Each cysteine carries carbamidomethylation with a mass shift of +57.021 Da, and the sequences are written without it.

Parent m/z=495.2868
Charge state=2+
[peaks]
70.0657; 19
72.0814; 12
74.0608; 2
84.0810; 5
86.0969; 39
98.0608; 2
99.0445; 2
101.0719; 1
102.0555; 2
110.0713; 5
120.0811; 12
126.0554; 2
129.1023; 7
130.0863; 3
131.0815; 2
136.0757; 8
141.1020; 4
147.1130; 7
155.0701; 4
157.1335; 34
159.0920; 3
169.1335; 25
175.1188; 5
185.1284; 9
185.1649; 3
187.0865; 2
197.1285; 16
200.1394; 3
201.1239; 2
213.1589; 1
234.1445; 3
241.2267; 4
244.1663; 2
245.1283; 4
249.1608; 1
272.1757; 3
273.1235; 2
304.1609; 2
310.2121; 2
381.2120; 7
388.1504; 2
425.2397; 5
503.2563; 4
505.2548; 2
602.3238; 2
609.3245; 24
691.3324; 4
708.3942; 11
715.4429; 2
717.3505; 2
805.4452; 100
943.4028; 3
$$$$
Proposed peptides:
- AIPVIDFSK | 0.99
Molecular formula: C47H76N10O13; Precursor error: -0.3 ppm; Matched intensity: 80%; Backbone bonds with an ion: 6 of 8
Marked peaks:
147.1130,y_1
234.1445,y_2
381.2120,y_3
609.3245,y_5
708.3942,y_6
805.4452,y_7
185.1284,b_2
129.1023,y_1-H2O
130.0863,y_1-NH3
157.1335,a_2
169.1335,internal PV-CO
185.1649,internal VI-CO
197.1285,internal PV
213.1589,internal VI
310.2121,internal IPV
425.2397,internal PVID
70.0657,Imm-P
72.0814,Imm-V
84.0810,Imm-K-NH3
86.0969,Imm-L/I
120.0811,Imm-F

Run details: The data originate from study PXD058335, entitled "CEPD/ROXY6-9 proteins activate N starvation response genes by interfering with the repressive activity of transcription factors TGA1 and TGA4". Origin (species): Arabidopsis thaliana. Recorded for this sample: strain: Col-0; material: root; treatment: biotin 150 µM, 1 h; extract: streptavidin pull-down of biotinylated proteins. The proteins were cleaved with trypsin. Instrument for these spectra: Q Exactive HF. Note that fragments of known charge are reported as if singly charged.